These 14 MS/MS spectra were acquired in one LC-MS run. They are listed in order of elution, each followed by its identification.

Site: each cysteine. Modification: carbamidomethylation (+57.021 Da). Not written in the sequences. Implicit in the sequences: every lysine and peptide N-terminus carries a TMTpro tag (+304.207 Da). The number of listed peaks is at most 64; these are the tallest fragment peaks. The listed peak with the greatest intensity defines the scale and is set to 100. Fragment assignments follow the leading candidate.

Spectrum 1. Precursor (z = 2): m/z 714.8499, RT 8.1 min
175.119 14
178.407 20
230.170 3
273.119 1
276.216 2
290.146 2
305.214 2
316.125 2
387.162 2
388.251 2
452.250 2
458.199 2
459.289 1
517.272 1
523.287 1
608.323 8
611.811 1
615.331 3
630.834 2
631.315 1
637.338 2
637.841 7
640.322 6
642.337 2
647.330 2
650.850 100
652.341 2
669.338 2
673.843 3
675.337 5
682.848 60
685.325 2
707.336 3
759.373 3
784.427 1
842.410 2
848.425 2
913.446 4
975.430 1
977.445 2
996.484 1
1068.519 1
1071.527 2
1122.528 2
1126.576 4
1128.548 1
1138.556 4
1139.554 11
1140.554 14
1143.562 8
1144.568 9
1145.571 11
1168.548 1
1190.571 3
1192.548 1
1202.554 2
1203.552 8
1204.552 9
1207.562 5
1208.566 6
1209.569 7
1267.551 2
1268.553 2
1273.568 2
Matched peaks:
| m/z | ion |
|---|---|
| 175.119 | y1 |
| 290.146 | y2 |
| 517.272 | y4 |
| 631.315 | y5 |
| 759.373 | y6 |
| 977.445 | y8 |
| 452.250 | b1 |
| 523.287 | b2 |
| 1139.554 | b7 |
| 273.119 | y2-NH3 |
| 387.162 | y3-NH3 |
| 842.410 | y7-CH4SO |
| 913.446 | y8-CH4SO |
| 459.289 | b2-CH4SO |
| 848.425 | b5-CH4SO |
| 1122.528 | b7-NH3 |
| 1190.571 | b8-CH4SO |
| 682.848 | prec-CH4SO²⁺ |
| 305.214 | cleaved tag |
| 1140.554 | b7 M+1 |
Putative IDs:
* M(+15.99)AM(+15.99)QNLNDR | 90%

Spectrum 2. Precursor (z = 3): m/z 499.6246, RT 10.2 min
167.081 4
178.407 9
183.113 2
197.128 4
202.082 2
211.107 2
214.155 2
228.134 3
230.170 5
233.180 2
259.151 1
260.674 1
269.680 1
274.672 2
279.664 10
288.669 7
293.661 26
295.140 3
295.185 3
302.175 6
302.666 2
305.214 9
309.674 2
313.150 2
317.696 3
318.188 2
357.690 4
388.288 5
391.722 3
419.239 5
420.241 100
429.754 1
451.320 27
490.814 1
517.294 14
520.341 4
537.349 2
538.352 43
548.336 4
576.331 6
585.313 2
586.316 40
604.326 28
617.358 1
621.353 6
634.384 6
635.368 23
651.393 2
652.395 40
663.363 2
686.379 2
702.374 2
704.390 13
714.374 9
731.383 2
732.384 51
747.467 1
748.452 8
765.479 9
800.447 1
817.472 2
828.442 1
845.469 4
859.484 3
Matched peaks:
| m/z | ion |
|---|---|
| 451.320 | y1 |
| 538.352 | y2 |
| 269.680 | y2²⁺ |
| 652.395 | y3 |
| 765.479 | y4 |
| 420.241 | b1 |
| 517.294 | b2 |
| 604.326 | b3 |
| 732.384 | b4 |
| 845.469 | b5 |
| 520.341 | y2-H2O |
| 260.674 | y2-H2O²⁺ |
| 634.384 | y3-H2O |
| 635.368 | y3-NH3 |
| 317.696 | y3-H2O²⁺ |
| 318.188 | y3-NH3²⁺ |
| 747.467 | y4-H2O |
| 748.452 | y4-NH3 |
| 586.316 | b3-H2O |
| 714.374 | b4-H2O |
| 828.442 | b5-NH3 |
| 576.331 | a3 |
| 704.390 | a4 |
| 817.472 | a5 |
| 202.082 | int. NS |
| 228.134 | int. LN |
| 295.140 | int. PSQ-H2O |
| 313.150 | int. PSQ |
| 305.214 | cleaved tag |
Putative IDs:
* DPSQLNSK | 99%

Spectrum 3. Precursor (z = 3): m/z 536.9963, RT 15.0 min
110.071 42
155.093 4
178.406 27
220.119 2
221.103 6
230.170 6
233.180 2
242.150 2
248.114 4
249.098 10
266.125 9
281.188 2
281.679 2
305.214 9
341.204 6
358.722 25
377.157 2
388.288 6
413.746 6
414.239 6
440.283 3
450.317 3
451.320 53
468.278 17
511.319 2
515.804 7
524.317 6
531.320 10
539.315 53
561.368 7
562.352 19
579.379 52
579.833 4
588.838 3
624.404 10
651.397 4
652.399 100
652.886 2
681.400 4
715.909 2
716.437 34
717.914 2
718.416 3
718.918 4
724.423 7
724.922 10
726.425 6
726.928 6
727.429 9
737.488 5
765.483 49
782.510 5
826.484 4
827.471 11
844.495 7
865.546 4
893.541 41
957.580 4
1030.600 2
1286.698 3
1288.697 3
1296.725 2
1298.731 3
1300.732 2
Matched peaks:
| m/z | ion |
|---|---|
| 451.320 | y1 |
| 579.379 | y2 |
| 716.437 | y3 |
| 358.722 | y3²⁺ |
| 844.495 | y4 |
| 957.580 | y5 |
| 468.278 | b1 |
| 539.315 | b2 |
| 652.399 | b3 |
| 765.483 | b4 |
| 893.541 | b5 |
| 1030.600 | b6 |
| 515.804 | b6²⁺ |
| 579.833 | b7²⁺ |
| 561.368 | y2-H2O |
| 562.352 | y2-NH3 |
| 281.679 | y2-NH3²⁺ |
| 826.484 | y4-H2O |
| 827.471 | y4-NH3 |
| 414.239 | y4-NH3²⁺ |
| 440.283 | a1 |
| 511.319 | a2 |
| 624.404 | a3 |
| 737.488 | a4 |
| 865.546 | a5 |
| 531.320 | prec-NH3³⁺ |
| 242.150 | int. IQ |
| 266.125 | int. QH |
| 110.071 | imm(H) |
| 305.214 | cleaved tag |
Putative IDs:
* YALIQHQK | 99%

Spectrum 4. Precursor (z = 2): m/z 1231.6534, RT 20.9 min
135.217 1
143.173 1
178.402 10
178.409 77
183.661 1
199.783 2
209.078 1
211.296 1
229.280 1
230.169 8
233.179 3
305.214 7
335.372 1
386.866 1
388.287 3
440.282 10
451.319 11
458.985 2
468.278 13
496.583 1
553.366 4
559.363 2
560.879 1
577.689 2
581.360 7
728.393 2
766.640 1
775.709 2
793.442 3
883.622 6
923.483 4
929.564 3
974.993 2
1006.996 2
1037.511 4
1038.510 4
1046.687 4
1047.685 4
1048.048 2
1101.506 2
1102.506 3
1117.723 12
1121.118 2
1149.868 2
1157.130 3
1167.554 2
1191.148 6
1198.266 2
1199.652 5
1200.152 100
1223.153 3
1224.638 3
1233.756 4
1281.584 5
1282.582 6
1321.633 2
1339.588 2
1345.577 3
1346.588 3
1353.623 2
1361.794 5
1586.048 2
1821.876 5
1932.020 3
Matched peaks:
| m/z | ion |
|---|---|
| 451.319 | y1 |
| 883.622 | y2 |
| 1046.687 | y3 |
| 1117.723 | y4 |
| 1361.794 | y6 |
| 468.278 | b1 |
| 581.360 | b2 |
| 728.393 | b3 |
| 1101.506 | b6 |
| 1345.577 | b8 |
| 793.442 | b4-CH4SO |
| 1037.511 | b6-CH4SO |
| 1281.584 | b8-CH4SO |
| 440.282 | a1 |
| 553.366 | a2 |
| 1199.652 | prec-CH4SO²⁺ |
| 305.214 | cleaved tag |
| 1038.510 | b6-CH4SO M+1 |
| 1047.685 | y3 M+1 |
| 1282.582 | b8-CH4SO M+1 |
| 1346.588 | b8 M+1 |
Putative IDs:
* YLM(+15.99)EEDEDAYKK | 99%

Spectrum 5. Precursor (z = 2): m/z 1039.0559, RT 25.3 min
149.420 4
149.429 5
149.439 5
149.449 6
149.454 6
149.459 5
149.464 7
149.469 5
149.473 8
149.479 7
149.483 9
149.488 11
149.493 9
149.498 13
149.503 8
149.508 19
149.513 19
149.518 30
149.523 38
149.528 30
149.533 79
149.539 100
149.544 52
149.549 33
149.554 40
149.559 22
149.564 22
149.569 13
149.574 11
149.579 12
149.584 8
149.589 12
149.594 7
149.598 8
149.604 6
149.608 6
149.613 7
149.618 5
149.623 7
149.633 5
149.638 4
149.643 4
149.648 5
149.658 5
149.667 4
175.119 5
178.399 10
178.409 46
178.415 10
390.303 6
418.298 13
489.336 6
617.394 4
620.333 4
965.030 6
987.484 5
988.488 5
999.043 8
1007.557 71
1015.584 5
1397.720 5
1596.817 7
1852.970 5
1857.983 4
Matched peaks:
| m/z | ion |
|---|---|
| 175.119 | y1 |
| 418.298 | b1 |
| 489.336 | b2 |
| 617.394 | b3 |
| 1015.584 | b7 |
| 390.303 | a1 |
Putative IDs:
* LAQQQAALLM(+15.99)QQEER | 90%

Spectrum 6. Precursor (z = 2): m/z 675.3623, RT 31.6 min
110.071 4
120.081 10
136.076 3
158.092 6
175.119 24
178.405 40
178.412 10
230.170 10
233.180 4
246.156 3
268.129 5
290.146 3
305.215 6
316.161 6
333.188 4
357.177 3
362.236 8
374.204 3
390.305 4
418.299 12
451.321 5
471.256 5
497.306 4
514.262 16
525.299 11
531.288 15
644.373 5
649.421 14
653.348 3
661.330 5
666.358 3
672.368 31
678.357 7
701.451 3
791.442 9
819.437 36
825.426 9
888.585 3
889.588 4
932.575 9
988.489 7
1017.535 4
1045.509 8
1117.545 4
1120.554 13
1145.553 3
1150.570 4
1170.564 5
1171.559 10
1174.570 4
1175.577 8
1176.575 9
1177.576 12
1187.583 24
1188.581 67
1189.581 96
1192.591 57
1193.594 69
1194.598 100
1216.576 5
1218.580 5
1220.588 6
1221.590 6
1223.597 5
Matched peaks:
| m/z | ion |
|---|---|
| 175.119 | y1 |
| 246.156 | y2 |
| 333.188 | y3 |
| 531.288 | y5 |
| 678.357 | y6 |
| 825.426 | y7 |
| 988.489 | y8 |
| 362.236 | b1 |
| 525.299 | b2 |
| 672.368 | b3 |
| 819.437 | b4 |
| 1017.535 | b6 |
| 158.092 | y1-NH3 |
| 316.161 | y3-NH3 |
| 514.262 | y5-NH3 |
| 661.330 | y6-NH3 |
| 497.306 | a2 |
| 644.373 | a3 |
| 791.442 | a4 |
| 666.358 | prec-H2O²⁺ |
| 357.177 | int. PTSA |
| 120.081 | imm(F) |
| 136.076 | imm(Y) |
| 305.215 | cleaved tag |
Putative IDs:
* GYFFPTSAR | 99%

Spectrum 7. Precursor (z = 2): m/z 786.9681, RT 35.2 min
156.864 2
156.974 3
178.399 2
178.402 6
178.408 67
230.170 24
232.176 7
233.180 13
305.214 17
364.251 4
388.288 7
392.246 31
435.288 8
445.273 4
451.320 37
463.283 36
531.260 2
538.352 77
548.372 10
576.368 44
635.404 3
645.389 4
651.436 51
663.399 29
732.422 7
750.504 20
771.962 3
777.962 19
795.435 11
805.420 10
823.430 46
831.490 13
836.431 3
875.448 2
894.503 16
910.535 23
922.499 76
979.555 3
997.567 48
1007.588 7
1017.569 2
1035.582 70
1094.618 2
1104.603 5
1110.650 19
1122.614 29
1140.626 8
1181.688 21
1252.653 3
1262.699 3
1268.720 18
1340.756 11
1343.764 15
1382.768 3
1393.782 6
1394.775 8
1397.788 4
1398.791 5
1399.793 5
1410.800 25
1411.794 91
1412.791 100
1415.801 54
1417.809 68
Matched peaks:
| m/z | ion |
|---|---|
| 451.320 | y1 |
| 538.352 | y2 |
| 651.436 | y3 |
| 750.504 | y4 |
| 910.535 | y5 |
| 997.567 | y6 |
| 1110.650 | y7 |
| 1181.688 | y8 |
| 392.246 | b1 |
| 463.283 | b2 |
| 576.368 | b3 |
| 663.399 | b4 |
| 823.430 | b5 |
| 922.499 | b6 |
| 1035.582 | b7 |
| 1122.614 | b8 |
| 979.555 | y6-H2O |
| 445.273 | b2-H2O |
| 645.389 | b4-H2O |
| 805.420 | b5-H2O |
| 1017.569 | b7-H2O |
| 1104.603 | b8-H2O |
| 364.251 | a1 |
| 435.288 | a2 |
| 548.372 | a3 |
| 635.404 | a4 |
| 795.435 | a5 |
| 894.503 | a6 |
| 1007.588 | a7 |
| 1094.618 | a8 |
| 777.962 | prec-H2O²⁺ |
| 305.214 | cleaved tag |
Putative IDs:
* SALSCVISK | 99%

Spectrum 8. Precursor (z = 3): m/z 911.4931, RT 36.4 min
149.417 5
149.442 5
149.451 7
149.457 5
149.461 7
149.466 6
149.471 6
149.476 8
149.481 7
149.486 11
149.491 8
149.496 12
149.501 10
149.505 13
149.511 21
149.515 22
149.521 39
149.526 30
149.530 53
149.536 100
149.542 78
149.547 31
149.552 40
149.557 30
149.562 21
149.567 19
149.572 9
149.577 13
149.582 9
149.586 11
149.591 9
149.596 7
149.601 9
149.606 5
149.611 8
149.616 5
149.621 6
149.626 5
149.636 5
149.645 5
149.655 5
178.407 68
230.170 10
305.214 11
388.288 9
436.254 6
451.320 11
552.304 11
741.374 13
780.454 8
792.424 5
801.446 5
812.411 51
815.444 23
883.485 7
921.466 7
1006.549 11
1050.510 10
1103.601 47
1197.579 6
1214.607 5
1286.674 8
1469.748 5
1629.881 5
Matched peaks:
| m/z | ion |
|---|---|
| 451.320 | y1 |
| 780.454 | y4 |
| 1006.549 | y6 |
| 1103.601 | y7 |
| 552.304 | y7²⁺ |
| 436.254 | b1 |
| 792.424 | b5 |
| 921.466 | b6 |
| 1050.510 | b7 |
| 1197.579 | b8 |
| 1629.881 | b9 |
| 815.444 | b9²⁺ |
| 305.214 | cleaved tag |
Putative IDs:
* MEGGIEEFKPPESNQK | 90%

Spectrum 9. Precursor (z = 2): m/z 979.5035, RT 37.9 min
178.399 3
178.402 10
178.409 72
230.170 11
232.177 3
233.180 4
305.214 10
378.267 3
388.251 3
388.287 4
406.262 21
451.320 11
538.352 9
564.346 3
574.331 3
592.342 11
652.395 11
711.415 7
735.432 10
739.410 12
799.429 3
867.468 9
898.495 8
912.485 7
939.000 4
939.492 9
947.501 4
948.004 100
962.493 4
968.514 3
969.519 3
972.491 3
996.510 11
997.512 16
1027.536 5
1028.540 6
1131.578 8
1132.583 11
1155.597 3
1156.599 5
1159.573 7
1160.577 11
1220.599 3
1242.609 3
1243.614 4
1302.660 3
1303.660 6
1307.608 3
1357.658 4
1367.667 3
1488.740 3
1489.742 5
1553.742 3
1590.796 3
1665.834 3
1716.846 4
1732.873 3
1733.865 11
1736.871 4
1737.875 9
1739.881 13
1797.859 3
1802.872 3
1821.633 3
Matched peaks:
| m/z | ion |
|---|---|
| 451.320 | y1 |
| 538.352 | y2 |
| 652.395 | y3 |
| 799.429 | y4 |
| 962.493 | y5 |
| 406.262 | b1 |
| 592.342 | b2 |
| 739.410 | b3 |
| 867.468 | b4 |
| 996.510 | b5 |
| 1159.573 | b6 |
| 735.432 | y4-CH4SO |
| 898.495 | y5-CH4SO |
| 1027.536 | y6-CH4SO |
| 1155.597 | y7-CH4SO |
| 1302.660 | y8-CH4SO |
| 1488.740 | y9-CH4SO |
| 574.331 | b2-H2O |
| 1242.609 | b7-CH4SO |
| 378.267 | a1 |
| 564.346 | a2 |
| 711.415 | a3 |
| 968.514 | a5 |
| 1131.578 | a6 |
| 947.501 | prec-CH4SO²⁺ |
| 305.214 | cleaved tag |
| 969.519 | a5 M+1 |
| 1028.540 | y6-CH4SO M+1 |
| 1132.583 | a6 M+1 |
| 1243.614 | b7-CH4SO M+1 |
| 1489.742 | y9-CH4SO M+1 |
Putative IDs:
* TWFQEYM(+15.99)NSK | 99%

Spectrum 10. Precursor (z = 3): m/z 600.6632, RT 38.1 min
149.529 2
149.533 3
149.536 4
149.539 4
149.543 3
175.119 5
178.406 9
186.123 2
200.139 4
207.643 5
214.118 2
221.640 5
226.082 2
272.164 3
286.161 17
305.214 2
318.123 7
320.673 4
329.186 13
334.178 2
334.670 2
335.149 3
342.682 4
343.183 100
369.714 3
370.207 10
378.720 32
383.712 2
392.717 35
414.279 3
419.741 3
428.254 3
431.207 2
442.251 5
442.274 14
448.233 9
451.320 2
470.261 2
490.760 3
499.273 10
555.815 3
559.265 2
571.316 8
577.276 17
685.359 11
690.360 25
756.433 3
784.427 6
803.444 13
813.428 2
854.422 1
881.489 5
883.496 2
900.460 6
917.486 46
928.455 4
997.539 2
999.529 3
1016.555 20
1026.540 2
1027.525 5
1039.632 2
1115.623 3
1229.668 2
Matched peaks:
| m/z | ion |
|---|---|
| 175.119 | y1 |
| 335.149 | y2 |
| 448.233 | y3 |
| 577.276 | y4 |
| 690.360 | y5 |
| 803.444 | y6 |
| 917.486 | y7 |
| 1016.555 | y8 |
| 1115.623 | y9 |
| 1229.668 | y10 |
| 442.274 | b1 |
| 221.640 | b1²⁺ |
| 571.316 | b2 |
| 286.161 | b2²⁺ |
| 685.359 | b3 |
| 343.183 | b3²⁺ |
| 784.427 | b4 |
| 392.717 | b4²⁺ |
| 883.496 | b5 |
| 442.251 | b5²⁺ |
| 997.539 | b6 |
| 499.273 | b6²⁺ |
| 555.815 | b7²⁺ |
| 813.428 | b11²⁺ |
| 318.123 | y2-NH3 |
| 431.207 | y3-NH3 |
| 559.265 | y4-H2O |
| 900.460 | y7-NH3 |
| 999.529 | y8-NH3 |
| 334.178 | b3-H2O²⁺ |
| 334.670 | b3-NH3²⁺ |
| 383.712 | b4-H2O²⁺ |
| 490.760 | b6-NH3²⁺ |
| 414.279 | a1 |
| 756.433 | a4 |
| 186.123 | int. NV-CO |
| 214.118 | int. NV |
| 470.261 | int. NLIE |
| 305.214 | cleaved tag |
Putative IDs:
* HENVVNLIEICR | 99%

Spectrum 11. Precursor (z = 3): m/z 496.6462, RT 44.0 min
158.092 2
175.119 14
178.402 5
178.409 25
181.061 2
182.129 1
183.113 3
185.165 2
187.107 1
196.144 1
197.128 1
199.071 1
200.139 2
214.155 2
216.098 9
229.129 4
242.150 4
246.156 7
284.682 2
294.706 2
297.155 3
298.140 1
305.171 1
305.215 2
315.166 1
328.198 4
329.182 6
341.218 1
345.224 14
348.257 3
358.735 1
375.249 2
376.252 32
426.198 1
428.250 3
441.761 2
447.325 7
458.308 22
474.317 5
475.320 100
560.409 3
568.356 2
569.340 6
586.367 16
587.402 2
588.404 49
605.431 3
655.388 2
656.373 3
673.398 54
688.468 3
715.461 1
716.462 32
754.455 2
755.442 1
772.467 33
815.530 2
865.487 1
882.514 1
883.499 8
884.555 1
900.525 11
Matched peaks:
| m/z | ion |
|---|---|
| 175.119 | y1 |
| 246.156 | y2 |
| 345.224 | y3 |
| 458.308 | y4 |
| 586.367 | y5 |
| 673.398 | y6 |
| 772.467 | y7 |
| 900.525 | y8 |
| 376.252 | b1 |
| 475.320 | b2 |
| 588.404 | b3 |
| 716.462 | b4 |
| 815.530 | b5 |
| 158.092 | y1-NH3 |
| 229.129 | y2-NH3 |
| 328.198 | y3-NH3 |
| 569.340 | y5-NH3 |
| 655.388 | y6-H2O |
| 656.373 | y6-NH3 |
| 754.455 | y7-H2O |
| 755.442 | y7-NH3 |
| 882.514 | y8-H2O |
| 883.499 | y8-NH3 |
| 441.761 | y8-H2O²⁺ |
| 884.555 | b6-H2O |
| 348.257 | a1 |
| 447.325 | a2 |
| 560.409 | a3 |
| 688.468 | a4 |
| 187.107 | int. VS |
| 214.155 | int. IQ-CO |
| 216.098 | int. SQ |
| 242.150 | int. IQ |
| 297.155 | int. QVS-H2O |
| 315.166 | int. QVS |
| 329.182 | int. SQI |
| 341.218 | int. VIQ |
| 428.250 | int. IQVS |
| 305.215 | cleaved tag |
Putative IDs:
* AVIQVSQIVAR | 99%

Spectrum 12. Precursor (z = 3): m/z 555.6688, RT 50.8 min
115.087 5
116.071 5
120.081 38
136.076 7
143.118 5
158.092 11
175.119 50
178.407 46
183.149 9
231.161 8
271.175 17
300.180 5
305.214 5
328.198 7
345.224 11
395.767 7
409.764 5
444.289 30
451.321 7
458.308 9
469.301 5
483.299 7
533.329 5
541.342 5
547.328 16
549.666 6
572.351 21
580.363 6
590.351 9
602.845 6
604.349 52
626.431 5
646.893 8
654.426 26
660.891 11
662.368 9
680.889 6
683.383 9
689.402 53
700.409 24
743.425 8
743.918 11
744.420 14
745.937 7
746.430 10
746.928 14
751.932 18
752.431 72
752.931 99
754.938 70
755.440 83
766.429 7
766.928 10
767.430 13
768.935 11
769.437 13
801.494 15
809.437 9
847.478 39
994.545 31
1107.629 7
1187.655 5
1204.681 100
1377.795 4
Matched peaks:
| m/z | ion |
|---|---|
| 175.119 | y1 |
| 345.224 | y3 |
| 458.308 | y4 |
| 572.351 | y5 |
| 700.409 | y6 |
| 847.478 | y7 |
| 994.545 | y8 |
| 1107.629 | y9 |
| 1204.681 | y10 |
| 602.845 | y10²⁺ |
| 231.161 | b1²⁺ |
| 409.764 | b4²⁺ |
| 483.299 | b5²⁺ |
| 547.328 | b6²⁺ |
| 604.349 | b7²⁺ |
| 660.891 | b8²⁺ |
| 1377.795 | b9 |
| 689.402 | b9²⁺ |
| 745.937 | b10²⁺ |
| 158.092 | y1-NH3 |
| 271.175 | y2-NH3 |
| 328.198 | y3-NH3 |
| 683.383 | y6-NH3 |
| 1187.655 | y10-NH3 |
| 541.342 | b2-NH3 |
| 654.426 | b3-NH3 |
| 801.494 | b4-NH3 |
| 680.889 | b9-NH3²⁺ |
| 549.666 | prec-H2O³⁺ |
| 120.081 | imm(F) |
| 305.214 | cleaved tag |
Putative IDs:
* RPLFFQNLGIR | 99%

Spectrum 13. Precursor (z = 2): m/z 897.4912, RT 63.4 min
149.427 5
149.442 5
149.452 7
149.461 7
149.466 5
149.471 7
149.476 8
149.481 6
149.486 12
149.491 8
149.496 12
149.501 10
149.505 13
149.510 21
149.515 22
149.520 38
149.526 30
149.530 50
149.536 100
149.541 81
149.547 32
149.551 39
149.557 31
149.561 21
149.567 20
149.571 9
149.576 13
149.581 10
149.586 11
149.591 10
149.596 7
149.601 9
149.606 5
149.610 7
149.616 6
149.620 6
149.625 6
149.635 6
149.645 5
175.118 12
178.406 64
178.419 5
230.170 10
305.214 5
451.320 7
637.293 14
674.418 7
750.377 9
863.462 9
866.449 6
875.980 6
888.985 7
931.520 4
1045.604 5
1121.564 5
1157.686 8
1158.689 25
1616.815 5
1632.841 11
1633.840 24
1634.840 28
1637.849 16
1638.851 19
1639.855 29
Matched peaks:
| m/z | ion |
|---|---|
| 175.118 | y1 |
| 674.418 | y6 |
| 931.520 | y8 |
| 1157.686 | y10 |
| 637.293 | b3 |
| 750.377 | b4 |
| 863.462 | b5 |
| 888.985 | prec-NH3²⁺ |
| 305.214 | cleaved tag |
Putative IDs:
* GCDLLQEVSVTIR | 90%

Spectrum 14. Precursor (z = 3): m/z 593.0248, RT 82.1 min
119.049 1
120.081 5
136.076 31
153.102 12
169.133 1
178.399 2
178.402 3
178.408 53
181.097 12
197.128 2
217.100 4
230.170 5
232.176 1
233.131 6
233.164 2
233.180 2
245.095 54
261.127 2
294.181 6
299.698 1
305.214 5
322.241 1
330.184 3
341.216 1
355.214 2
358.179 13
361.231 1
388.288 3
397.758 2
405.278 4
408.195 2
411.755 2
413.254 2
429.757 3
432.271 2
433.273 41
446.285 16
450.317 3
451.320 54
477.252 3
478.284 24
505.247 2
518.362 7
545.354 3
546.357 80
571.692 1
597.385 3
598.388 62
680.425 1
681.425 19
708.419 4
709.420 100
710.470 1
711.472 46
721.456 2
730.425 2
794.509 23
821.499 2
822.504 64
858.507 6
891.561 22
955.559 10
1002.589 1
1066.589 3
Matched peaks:
| m/z | ion |
|---|---|
| 451.320 | y1 |
| 598.388 | y2 |
| 299.698 | y2²⁺ |
| 711.472 | y3 |
| 858.507 | y4 |
| 429.757 | y4²⁺ |
| 955.559 | y5 |
| 478.284 | y5²⁺ |
| 433.273 | b1 |
| 546.357 | b2 |
| 709.420 | b3 |
| 822.504 | b4 |
| 1066.589 | b6 |
| 397.758 | y4-CH4SO²⁺ |
| 891.561 | y5-CH4SO |
| 446.285 | y5-CH4SO²⁺ |
| 1002.589 | b6-CH4SO |
| 405.278 | a1 |
| 518.362 | a2 |
| 681.425 | a3 |
| 794.509 | a4 |
| 571.692 | prec-CH4SO³⁺ |
| 217.100 | int. PM(+15.99)-CO |
| 233.131 | int. M(+15.99)L-CO |
| 245.095 | int. PM(+15.99) |
| 261.127 | int. M(+15.99)L |
| 358.179 | int. LPM(+15.99) |
| 408.195 | int. M(+15.99)LF |
| 505.247 | int. PM(+15.99)LF |
| 120.081 | imm(F) |
| 136.076 | imm(Y) |
| 305.214 | cleaved tag |
Putative IDs:
* QLYLPM(+15.99)LFK | 99%

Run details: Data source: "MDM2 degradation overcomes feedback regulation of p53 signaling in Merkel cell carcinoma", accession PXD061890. Species of origin: Homo sapiens. The peptides come from proteins digested with trypsin. Note that the data were acquired on Orbitrap Fusion Lumos with HCD fragmentation.